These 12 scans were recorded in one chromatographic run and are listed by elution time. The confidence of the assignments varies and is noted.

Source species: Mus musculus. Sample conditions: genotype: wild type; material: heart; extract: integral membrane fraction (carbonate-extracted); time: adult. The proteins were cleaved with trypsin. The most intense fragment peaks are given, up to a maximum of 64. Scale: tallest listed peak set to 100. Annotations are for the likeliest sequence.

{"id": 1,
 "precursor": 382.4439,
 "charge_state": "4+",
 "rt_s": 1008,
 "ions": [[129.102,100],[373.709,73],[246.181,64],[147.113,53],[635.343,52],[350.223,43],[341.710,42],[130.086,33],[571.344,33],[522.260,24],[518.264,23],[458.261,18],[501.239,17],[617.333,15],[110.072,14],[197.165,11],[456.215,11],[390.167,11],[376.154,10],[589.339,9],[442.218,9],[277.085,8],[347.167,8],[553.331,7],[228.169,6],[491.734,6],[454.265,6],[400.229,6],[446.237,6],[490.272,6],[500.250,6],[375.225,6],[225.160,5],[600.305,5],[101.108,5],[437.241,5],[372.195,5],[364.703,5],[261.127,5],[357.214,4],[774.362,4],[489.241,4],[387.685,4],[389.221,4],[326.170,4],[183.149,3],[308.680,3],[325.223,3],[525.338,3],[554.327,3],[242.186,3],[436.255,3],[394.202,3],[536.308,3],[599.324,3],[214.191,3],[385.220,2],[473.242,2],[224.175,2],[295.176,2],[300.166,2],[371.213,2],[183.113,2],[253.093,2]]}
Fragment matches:
347.167 y3
446.237 y4
385.220 b3
774.362 b6
387.685 b6^2
456.215 b7^2
491.734 b8^2
394.202 b10^3
110.072 imm(H)
Best candidate: RVEHHDHAVVS(fo)GR
Match probability: 0.35

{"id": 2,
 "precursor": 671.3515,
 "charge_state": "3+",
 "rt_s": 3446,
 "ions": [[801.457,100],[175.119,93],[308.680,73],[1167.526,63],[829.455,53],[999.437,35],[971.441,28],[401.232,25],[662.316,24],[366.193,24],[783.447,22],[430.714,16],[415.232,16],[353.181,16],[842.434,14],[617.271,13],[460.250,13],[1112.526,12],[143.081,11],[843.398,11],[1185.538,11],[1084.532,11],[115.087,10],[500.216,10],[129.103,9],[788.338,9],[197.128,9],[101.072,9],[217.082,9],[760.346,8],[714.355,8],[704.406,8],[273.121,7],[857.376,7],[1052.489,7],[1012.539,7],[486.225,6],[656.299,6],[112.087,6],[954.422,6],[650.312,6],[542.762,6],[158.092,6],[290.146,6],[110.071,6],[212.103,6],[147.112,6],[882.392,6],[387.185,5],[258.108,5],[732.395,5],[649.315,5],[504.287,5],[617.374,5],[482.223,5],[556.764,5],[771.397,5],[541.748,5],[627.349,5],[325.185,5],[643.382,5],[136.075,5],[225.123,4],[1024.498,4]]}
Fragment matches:
175.119 y1
504.287 y4
617.374 y5
704.406 y6
801.457 y7
401.232 y7^2
143.081 b2
258.108 b3
788.338 b8
999.437 b10
500.216 b10^2
1112.526 b11
556.764 b11^2
158.092 y1-NH3
783.447 y7-H2O
115.087 a2
760.346 a8
971.441 a10
1084.532 a11
325.185 PNL internal
627.349 PSISNK internal
112.087 imm(R-NH3)
Best candidate: AAS(fo)GTKEDPNLVPSISNKR
Match probability: 0.30
Alternatives: AASGT(fo)KEDPNLVPSISNKR (confidence 0.15); AASGTKEDPNLVPS(fo)ISNKR (confidence 0.10); (fo)-AASGTKEDPNLVPSISNKR (confidence 0.10)

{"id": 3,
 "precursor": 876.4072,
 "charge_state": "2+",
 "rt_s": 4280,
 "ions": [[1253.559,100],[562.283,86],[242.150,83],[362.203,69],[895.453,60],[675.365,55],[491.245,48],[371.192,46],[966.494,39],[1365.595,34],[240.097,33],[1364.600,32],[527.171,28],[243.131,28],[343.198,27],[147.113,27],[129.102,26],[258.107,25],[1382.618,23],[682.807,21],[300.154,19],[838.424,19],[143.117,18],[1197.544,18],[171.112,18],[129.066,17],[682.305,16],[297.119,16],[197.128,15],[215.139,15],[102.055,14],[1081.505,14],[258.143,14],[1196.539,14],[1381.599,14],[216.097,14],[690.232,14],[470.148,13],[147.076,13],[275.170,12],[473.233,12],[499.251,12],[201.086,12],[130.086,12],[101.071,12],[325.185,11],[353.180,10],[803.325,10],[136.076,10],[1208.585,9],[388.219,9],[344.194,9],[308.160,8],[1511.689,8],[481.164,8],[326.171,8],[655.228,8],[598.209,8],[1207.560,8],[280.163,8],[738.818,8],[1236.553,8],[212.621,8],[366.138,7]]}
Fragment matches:
147.113 y1
275.170 y2
362.203 y3
491.245 y4
562.283 y5
675.365 y6
838.424 y7
895.453 y8
966.494 y9
1081.505 y10
1196.539 y11
1253.559 y12
129.066 b2
242.150 b3
371.192 b4
499.251 b5
129.102 y1-H2O
130.086 y1-NH3
258.143 y2-NH3
344.194 y3-H2O
473.233 y4-H2O
1364.600 y13-NH3
682.305 y13-H2O^2
682.807 y13-NH3^2
353.180 b4-H2O
101.071 a2
343.198 a4
143.117 GL-CO internal
171.112 GL internal
201.086 AE internal
216.097 SQ internal
240.097 EQ-H2O internal
258.107 EQ internal
300.154 GLE internal
102.055 imm(E)
136.076 imm(Y)
1197.544 y11 isotope
1365.595 y13-NH3 isotope
Best candidate: AGLEQGS(fo)DAGYLAESQK
Match probability: 0.90

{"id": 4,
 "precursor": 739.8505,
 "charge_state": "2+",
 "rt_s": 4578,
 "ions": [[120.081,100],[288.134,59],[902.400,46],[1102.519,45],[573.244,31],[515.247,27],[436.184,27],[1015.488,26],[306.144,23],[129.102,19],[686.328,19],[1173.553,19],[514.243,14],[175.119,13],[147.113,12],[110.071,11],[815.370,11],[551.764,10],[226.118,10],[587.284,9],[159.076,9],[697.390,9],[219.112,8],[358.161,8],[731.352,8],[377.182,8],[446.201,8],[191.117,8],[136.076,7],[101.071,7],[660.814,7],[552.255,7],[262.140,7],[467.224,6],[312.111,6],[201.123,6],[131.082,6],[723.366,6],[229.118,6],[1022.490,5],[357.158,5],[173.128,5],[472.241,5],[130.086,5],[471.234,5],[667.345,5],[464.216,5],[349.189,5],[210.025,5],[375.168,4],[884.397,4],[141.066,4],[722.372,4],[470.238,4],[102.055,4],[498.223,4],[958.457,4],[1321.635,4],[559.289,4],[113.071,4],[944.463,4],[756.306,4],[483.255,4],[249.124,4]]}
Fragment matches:
147.113 y1
262.140 y2
436.184 y3
573.244 y4
686.328 y5
815.370 y6
902.400 y7
1015.488 y8
1102.519 y9
551.764 y9^2
1173.553 y10
587.284 y10^2
660.814 y11^2
159.076 b2
306.144 b3
377.182 b4
464.216 b5
129.102 y1-H2O
130.086 y1-NH3
884.397 y7-H2O
141.066 b2-H2O
288.134 b3-H2O
446.201 b5-H2O
559.289 b6-H2O
131.082 a2
349.189 a4
173.128 SL-CO internal
191.117 FA-CO internal
201.123 SL internal
219.112 FA internal
249.124 TF internal
312.111 HC(pam) internal
467.224 SELH internal
102.055 imm(E)
110.071 imm(H)
120.081 imm(F)
Best candidate: GTFASLSELHC(pam)DK
Match probability: 0.90

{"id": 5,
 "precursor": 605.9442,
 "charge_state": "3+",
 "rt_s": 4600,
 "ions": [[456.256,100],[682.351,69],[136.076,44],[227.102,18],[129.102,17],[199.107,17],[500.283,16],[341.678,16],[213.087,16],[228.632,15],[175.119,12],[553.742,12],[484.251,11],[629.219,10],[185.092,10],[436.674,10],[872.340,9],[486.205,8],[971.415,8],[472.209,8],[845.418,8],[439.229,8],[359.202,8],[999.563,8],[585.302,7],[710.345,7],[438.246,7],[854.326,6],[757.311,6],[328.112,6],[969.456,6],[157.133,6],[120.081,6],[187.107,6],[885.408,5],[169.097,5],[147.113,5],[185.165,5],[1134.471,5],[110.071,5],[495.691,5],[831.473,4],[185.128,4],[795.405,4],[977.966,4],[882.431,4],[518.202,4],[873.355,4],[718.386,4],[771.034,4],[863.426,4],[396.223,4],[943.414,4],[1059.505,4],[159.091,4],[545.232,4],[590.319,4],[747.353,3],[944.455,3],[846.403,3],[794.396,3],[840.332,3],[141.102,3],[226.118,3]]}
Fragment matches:
175.119 y1
359.202 y3
456.256 y4
228.632 y4^2
585.302 y5
682.351 y6
341.678 y6^2
845.418 y7
1059.505 y9
213.087 b2
328.112 b3
629.219 b5
757.311 b6
872.340 b7
436.674 b7^2
971.415 b8
486.205 b8^2
1134.471 b9
438.246 y4-H2O
439.229 y4-NH3
854.326 b7-H2O
185.092 a2
943.414 a8
199.107 PE-CO internal
227.102 PE internal
545.232 S(fo)WDK internal
136.076 imm(Y)
159.091 imm(W)
Best candidate: PDS(fo)WDKDVYPEPPSR
Match probability: 0.85

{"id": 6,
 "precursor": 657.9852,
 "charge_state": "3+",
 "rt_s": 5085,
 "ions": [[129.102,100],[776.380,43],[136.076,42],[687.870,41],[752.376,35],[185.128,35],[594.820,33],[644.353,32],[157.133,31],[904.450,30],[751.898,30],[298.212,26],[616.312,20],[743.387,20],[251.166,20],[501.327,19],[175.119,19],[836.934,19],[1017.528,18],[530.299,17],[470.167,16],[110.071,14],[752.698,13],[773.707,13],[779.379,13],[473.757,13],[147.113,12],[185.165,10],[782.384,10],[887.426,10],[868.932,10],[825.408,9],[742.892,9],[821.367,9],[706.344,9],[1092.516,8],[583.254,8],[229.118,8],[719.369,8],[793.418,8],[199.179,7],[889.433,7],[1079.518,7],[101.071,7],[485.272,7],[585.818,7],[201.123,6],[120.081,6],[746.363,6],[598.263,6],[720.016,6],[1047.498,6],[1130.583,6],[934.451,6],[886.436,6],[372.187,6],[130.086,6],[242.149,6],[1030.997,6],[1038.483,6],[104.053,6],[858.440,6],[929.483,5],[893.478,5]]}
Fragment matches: -
Best candidate: unassigned

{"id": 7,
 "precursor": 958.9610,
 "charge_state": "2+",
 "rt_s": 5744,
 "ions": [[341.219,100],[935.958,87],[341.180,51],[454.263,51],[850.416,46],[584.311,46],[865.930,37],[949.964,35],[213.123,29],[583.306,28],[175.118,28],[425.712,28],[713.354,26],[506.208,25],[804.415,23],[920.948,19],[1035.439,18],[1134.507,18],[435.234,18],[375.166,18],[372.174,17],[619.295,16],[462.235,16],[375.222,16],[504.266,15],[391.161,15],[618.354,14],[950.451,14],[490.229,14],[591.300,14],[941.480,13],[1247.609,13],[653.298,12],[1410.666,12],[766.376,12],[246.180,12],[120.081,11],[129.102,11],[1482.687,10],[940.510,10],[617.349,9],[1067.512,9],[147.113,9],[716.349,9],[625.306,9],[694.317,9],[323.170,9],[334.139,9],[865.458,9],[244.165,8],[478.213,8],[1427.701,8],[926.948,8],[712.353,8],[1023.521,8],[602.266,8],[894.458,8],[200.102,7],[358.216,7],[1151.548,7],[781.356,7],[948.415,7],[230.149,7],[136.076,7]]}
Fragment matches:
175.118 y1
435.234 y3
850.416 y7
1151.548 y10
1427.701 y12
865.930 y15^2
334.139 b3
391.161 b4
490.229 b5
653.298 b6
766.376 b7
1067.512 b10
1482.687 b14
948.415 y8-NH3
1035.439 y9-NH3
1134.507 y10-NH3
1247.609 y11-NH3
1410.666 y12-NH3
462.235 a5
949.964 precursor-H2O^2
950.451 precursor-NH3^2
120.081 imm(F)
136.076 imm(Y)
Best candidate: GEFGVYLVSDGS(fo)SRPYR
Match probability: 0.45
Alternatives: GEFGVYLVSDGSS(fo)RPYR (confidence 0.45)

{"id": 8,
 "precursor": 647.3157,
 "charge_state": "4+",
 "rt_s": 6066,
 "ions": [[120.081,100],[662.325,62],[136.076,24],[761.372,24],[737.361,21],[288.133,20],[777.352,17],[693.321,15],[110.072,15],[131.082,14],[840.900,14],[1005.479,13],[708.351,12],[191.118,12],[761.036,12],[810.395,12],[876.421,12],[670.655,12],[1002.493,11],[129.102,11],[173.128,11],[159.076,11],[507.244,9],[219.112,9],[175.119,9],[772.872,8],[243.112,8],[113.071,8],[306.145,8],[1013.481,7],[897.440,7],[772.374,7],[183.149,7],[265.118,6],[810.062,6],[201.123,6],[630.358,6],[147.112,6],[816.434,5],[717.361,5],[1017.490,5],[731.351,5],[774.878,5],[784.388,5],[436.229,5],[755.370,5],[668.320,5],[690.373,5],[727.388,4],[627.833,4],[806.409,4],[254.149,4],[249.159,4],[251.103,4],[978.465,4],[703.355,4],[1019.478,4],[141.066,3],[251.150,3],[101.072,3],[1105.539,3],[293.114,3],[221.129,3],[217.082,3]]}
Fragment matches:
175.119 y1
436.229 y3
662.325 y5
777.352 y6
876.421 y7
1013.481 y8
507.244 y8^2
627.833 y10^2
772.374 y12^2
840.900 y13^2
897.440 y14^2
1005.479 y16^2
670.655 y16^3
708.351 y17^3
1105.539 y18^2
737.361 y18^3
761.036 y19^3
810.062 y20^3
159.076 b2
306.145 b3
141.066 b2-H2O
288.133 b3-H2O
1002.493 b18-H2O^2
131.082 a2
173.128 SL-CO internal
191.118 FA-CO internal
201.123 SL internal
217.082 SE internal
219.112 FA internal
251.150 LH internal
110.072 imm(H)
120.081 imm(F)
761.372 y19^3 isotope
772.872 y12^2 isotope
810.395 y20^3 isotope
Best candidate: GTFASLSELHC(pam)DKLHVDPENFR
Match probability: 0.75

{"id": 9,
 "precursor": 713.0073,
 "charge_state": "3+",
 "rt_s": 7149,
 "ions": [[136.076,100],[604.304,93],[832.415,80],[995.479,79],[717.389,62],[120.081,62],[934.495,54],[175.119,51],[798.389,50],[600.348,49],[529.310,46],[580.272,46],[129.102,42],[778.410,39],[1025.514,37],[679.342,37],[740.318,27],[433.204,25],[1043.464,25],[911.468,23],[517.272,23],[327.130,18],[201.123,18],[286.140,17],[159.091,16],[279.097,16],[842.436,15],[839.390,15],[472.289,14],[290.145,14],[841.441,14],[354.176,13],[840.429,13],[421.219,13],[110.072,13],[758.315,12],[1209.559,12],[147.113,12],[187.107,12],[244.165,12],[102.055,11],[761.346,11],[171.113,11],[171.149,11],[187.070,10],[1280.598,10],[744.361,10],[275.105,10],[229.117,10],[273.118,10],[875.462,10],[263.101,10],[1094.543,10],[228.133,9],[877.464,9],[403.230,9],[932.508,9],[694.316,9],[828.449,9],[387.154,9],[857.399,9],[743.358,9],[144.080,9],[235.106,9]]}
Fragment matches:
175.119 y1
290.145 y2
403.230 y3
517.272 y4
604.304 y5
717.389 y6
832.415 y7
995.479 y8
1094.543 y9
273.118 b4
857.399 b10
1043.464 b12
354.176 b5-H2O
740.318 b9-H2O
839.390 b10-H2O
171.113 AV internal
187.070 AD internal
201.123 IS internal
228.133 NI internal
229.117 DI internal
279.097 YD internal
286.140 VAD internal
387.154 DT(fo)AA internal
136.076 imm(Y)
Best candidate: GTGGVDT(fo)AAVADVYDISNIDR
Match probability: 0.50
Alternatives: GT(fo)GGVDTAAVADVYDISNIDR (confidence 0.10); (fo)-GTGGVDTAAVADVYDISNIDR (confidence 0.10)

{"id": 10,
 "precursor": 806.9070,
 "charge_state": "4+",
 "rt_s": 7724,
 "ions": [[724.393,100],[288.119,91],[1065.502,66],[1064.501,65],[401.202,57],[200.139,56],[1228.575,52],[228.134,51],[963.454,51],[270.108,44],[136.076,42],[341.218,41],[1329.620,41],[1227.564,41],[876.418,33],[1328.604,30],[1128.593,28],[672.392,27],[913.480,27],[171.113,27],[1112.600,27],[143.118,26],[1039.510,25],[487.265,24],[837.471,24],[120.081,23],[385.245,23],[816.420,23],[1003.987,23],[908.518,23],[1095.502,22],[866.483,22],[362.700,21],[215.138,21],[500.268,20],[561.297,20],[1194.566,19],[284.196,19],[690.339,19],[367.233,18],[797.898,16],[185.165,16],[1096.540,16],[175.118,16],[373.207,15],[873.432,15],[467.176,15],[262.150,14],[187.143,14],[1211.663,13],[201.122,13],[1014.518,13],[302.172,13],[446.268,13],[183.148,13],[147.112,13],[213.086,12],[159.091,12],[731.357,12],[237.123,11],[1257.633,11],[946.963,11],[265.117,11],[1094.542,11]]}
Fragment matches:
175.118 y1
724.393 y6
362.700 y6^2
837.471 y7
908.518 y8
1128.593 y10
1257.633 y11
288.119 b3
401.202 b4
500.268 b5
797.898 b16^2
1194.566 b23^2
913.480 y16-H2O^2
213.086 b2-H2O
270.108 b3-H2O
373.207 a4
136.076 imm(Y)
Best candidate: (fo)-TTGIVLDSGDGVTHNVPIYEGYALPHAIMR
Match probability: 0.35

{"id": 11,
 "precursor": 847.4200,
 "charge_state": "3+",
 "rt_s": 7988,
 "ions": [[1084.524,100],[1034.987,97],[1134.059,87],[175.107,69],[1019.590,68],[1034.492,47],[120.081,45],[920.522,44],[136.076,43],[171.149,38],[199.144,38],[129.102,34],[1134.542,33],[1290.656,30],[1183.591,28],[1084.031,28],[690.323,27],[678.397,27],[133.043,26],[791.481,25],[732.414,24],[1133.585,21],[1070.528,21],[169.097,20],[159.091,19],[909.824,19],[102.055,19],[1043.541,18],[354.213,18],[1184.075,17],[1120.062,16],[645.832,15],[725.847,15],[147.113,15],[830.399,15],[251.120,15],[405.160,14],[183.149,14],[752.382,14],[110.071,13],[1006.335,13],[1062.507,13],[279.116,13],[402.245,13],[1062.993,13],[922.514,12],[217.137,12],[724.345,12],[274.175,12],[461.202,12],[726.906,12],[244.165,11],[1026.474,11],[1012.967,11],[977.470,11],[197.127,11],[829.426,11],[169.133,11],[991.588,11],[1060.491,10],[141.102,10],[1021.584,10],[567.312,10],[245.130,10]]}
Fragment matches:
175.107 y2
274.175 y3
354.213 b4
678.397 b7
791.481 b8
920.522 b9
1019.590 b10
752.382 b14^2
977.470 b18^2
1034.987 b19^2
1084.524 b20^2
1134.059 b21^2
1183.591 b22^2
169.097 b2-NH3
1026.474 b19-NH3^2
171.149 VV-CO internal
199.144 VV internal
102.055 imm(E)
120.081 imm(F)
136.076 imm(Y)
Best candidate: KGPAPLNLEVPAYEFTSDDVVVVG with an aluminium ion in place of three protons (+23.958 Da) (unlocalised)
Match probability: 0.40

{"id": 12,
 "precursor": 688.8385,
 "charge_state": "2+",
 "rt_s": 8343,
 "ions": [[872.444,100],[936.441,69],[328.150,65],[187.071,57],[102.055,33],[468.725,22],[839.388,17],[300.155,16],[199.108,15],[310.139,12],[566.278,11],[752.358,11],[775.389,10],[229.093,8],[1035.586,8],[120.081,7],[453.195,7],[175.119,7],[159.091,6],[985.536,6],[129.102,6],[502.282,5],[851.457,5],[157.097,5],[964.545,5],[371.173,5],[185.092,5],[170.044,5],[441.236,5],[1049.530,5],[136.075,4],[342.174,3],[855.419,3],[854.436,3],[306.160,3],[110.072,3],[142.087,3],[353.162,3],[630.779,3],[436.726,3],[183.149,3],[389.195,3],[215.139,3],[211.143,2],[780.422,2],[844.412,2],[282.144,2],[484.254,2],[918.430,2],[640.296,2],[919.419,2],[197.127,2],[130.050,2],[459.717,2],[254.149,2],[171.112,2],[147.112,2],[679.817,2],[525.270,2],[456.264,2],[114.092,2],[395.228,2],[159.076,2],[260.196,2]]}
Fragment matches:
175.119 y1
306.160 y2
453.195 y3
566.278 y4
752.358 y5
839.388 y6
936.441 y7
468.725 y7^2
1049.530 y8
525.270 y8^2
142.087 b1
199.108 b2
328.150 b3
441.236 b4
389.195 y3-CH4SO
502.282 y4-CH4SO
775.389 y6-CH4SO
872.444 y7-CH4SO
918.430 y7-H2O
919.419 y7-NH3
436.726 y7-CH4SO^2
459.717 y7-H2O^2
310.139 b3-H2O
114.092 a1
171.112 a2
300.155 a3
157.097 PS-CO internal
159.076 GE-CO internal
183.149 LP-CO internal
185.092 PS internal
187.071 GE internal
211.143 LP internal
353.162 PSW-H2O internal
371.173 PSW internal
484.254 LPSW internal
102.055 imm(E)
159.091 imm(W)
Best candidate: (fo)-LGELPSWIM(ox)MR
Match probability: 0.80